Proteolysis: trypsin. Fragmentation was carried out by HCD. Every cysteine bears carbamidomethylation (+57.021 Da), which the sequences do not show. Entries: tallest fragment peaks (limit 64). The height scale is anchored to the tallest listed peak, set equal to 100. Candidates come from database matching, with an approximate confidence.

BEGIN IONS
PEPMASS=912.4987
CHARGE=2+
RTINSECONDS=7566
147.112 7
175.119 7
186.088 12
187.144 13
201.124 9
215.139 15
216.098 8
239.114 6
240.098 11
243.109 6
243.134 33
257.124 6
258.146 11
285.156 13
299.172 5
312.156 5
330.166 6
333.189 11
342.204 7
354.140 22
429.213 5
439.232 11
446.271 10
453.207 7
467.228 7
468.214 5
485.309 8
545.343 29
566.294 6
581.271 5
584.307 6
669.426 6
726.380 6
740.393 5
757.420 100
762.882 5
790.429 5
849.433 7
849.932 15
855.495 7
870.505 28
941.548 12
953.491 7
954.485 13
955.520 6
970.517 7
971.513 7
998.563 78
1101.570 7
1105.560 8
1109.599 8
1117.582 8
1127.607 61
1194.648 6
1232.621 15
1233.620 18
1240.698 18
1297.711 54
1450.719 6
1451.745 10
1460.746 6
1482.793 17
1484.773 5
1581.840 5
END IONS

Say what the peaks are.
175.119 -> y1 | 333.189 -> y3 | 446.271 -> y4 | 545.343 -> y5 | 757.420 -> y7 | 870.505 -> y8 | 941.548 -> y9 | 998.563 -> y10 | 1127.607 -> y11 | 1240.698 -> y12 | 1297.711 -> y13 | 1482.793 -> y15 | 1581.840 -> y16 | 243.134 -> b2 | 342.204 -> b3 | 584.307 -> b6 | 954.485 -> b10 | 740.393 -> y7-NH3 | 1109.599 -> y11-H2O | 566.294 -> b6-H2O | 215.139 -> a2 | 186.088 -> internal GQ | 243.109 -> internal GQG | 285.156 -> internal VGQ | 299.172 -> internal QGL | 312.156 -> internal PDV

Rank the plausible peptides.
{"IEVGQGLEGAIPDVIASR": "secure"}

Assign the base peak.
That peak, m/z 757.420, is y7: the last 7 residues (PDVIASR), charge 1+.

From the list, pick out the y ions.
y1, y3, y4, y5, y7, y8, y9, y10, y11, y12, y13, y15 and y16.